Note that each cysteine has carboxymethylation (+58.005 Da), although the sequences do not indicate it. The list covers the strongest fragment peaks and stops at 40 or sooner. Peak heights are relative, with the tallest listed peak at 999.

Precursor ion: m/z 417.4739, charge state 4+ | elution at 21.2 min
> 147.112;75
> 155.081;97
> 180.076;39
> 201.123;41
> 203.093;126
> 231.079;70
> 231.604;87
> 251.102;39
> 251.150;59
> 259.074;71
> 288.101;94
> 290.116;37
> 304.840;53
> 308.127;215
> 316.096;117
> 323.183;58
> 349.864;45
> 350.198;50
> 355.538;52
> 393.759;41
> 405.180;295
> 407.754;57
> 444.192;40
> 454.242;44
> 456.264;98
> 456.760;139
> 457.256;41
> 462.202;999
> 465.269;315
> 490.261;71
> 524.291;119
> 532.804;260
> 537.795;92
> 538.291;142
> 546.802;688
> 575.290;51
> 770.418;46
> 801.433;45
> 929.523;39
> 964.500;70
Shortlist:
- KGHKLHLDYIGPCK, 99%
Formula: C75H119N21O20S
Share of listed intensity explained: 78%
Cleavages seen: 8 of 13
From protein: SPARC (SPARC, P09486)
Neutral mass: 1665.866 Da
Explained peaks: 147.112 y1 | 155.081 internal GP | 203.093 y3(2+) | 231.079 internal PC-CO | 231.604 y4(2+) | 251.150 internal LH | 259.074 internal PC | 290.116 y2-H2O | 308.127 y2 | 316.096 internal GPC | 323.183 b3 | 405.180 y3 | 407.754 b7(2+) | 444.192 y4-H2O | 456.264 b8-H2O(2+) | 456.760 b8-NH3(2+) | 462.202 y4 | 465.269 b8(2+) | 537.795 b9-H2O(2+) | 538.291 b9-NH3(2+) | 546.802 b9(2+) | 575.290 y5 | 929.523 b8

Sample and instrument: The sample material stems from Homo sapiens. Conditions of this sample: strain: adipose-derived mesenchymal stromal cells; material: conditioned medium; treatment: none (resting); extract: proteins retained on 3 kDa filter. Protease: trypsin. Instrument used: Orbitrap Fusion.